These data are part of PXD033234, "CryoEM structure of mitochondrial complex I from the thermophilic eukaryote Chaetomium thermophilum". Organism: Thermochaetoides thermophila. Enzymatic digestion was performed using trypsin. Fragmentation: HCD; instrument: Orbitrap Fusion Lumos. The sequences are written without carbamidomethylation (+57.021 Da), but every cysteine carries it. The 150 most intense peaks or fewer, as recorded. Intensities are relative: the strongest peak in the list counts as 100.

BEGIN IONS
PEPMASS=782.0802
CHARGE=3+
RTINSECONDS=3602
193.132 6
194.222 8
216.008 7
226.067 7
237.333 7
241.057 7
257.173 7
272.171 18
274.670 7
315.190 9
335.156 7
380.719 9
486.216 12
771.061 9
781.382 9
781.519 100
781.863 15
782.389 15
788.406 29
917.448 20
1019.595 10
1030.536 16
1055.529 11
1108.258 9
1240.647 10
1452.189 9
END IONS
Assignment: SLMLSAILGEADILEGTMQVPR
Match confidence: low
Neutral mass: 2343.219 Da
Assignments: y2 = 272.171; y7 = 788.406; y8 = 917.448; y9 = 1030.536; y11-H2O = 1240.647